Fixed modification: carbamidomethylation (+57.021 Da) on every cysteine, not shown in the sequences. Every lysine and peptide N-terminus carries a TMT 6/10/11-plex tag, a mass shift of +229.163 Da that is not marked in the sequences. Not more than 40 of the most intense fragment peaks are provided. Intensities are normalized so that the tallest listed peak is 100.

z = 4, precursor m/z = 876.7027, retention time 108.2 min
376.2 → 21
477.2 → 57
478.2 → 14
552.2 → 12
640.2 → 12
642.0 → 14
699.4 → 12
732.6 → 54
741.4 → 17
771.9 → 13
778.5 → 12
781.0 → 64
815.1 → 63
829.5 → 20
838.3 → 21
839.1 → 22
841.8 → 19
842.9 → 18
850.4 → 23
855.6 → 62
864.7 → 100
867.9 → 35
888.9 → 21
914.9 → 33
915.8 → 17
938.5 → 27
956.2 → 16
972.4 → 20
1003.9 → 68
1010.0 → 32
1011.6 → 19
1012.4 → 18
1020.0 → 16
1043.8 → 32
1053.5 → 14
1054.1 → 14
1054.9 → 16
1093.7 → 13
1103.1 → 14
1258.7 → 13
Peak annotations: 376.2 is y1 | 477.2 is y2 | 640.2 is y3 | 642.0 is y9++ | 699.4 is y10++ | 781.0 is y11++ | 838.3 is y12++ | 888.9 is y13++ | 938.5 is y14++ | 1093.7 is y16++ | 815.1 is b12++ | 864.7 is b13++ | 914.9 is b14++ | 1054.1 is b16++ | 855.6 is b13-H2O++ | 972.4 is b15++ or b7-H2O | 478.2 is y2 isotope
Best hit: SALTIQFIQSYFVTDYDPTIEDSYTK [strong]
Modified residues: only the fixed ones
Theoretical neutral mass: 3502.7801 Da
Precursor mass error: +0.4 ppm
Intensity explained: 52%
Protein: Ras-related protein R-Ras2 (Rras2, P62071)
Position in protein: 28-53
Protein's organism: Mus musculus
Order not fixed by the main ion series: S1-S10, Y11-F12, P18-S23

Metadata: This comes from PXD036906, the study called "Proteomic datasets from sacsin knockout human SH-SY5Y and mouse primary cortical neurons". Material from Mus musculus was analysed. The proteins were cleaved with trypsin. Precursors were fragmented using CID. Fragment tolerance: 0.5 m/z.